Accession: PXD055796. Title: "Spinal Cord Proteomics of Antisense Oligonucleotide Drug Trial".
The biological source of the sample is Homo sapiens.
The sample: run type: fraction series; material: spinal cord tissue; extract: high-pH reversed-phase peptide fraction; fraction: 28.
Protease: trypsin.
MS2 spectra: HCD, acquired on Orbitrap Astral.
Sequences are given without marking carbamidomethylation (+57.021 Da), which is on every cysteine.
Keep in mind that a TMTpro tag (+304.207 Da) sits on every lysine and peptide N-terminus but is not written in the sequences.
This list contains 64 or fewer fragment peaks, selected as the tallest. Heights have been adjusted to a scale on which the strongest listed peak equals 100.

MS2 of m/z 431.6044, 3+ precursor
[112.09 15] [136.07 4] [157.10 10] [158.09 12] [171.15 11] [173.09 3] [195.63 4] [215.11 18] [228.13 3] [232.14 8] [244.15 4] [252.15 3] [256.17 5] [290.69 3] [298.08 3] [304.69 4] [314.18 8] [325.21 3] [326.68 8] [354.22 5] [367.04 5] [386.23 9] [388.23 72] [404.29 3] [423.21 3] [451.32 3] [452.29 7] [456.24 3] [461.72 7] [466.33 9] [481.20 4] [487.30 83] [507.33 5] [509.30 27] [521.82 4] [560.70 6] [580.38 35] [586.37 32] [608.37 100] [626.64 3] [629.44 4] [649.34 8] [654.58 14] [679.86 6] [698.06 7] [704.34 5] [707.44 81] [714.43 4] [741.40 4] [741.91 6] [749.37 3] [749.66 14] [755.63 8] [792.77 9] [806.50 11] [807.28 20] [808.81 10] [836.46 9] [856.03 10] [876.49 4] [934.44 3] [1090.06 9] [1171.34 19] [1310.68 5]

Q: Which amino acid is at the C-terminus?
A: R = arginine.

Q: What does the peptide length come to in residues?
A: A total of 10 residues.

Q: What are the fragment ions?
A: 232.14 (y2 +GR); 388.23 (y4 +GV); 487.30 (y5 +V); 244.15 (y5 2+); 586.37 (y6 +V); 509.30 (b2 +FG); 608.37 (b3 +V); 707.44 (b4 +V); 806.50 (b5 +V); 158.09 (y1-NH3); 215.11 (y2-NH3); 314.18 (y3-NH3); 580.38 (a3); 157.10 (internal GV); 256.17 (internal GVV); 112.09 (Imm-R-NH3)

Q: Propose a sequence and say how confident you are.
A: FGVVVVGVGR, probability 99%

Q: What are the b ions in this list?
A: b2, b3, b4 and b5.

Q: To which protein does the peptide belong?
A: Biliverdin reductase A (BLVRA, P53004), residues 9 to 18.

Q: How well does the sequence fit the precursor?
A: Using the theoretical m/z of 431.6052, one obtains an error of -1.8 ppm.

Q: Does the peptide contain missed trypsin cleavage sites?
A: No missed sites.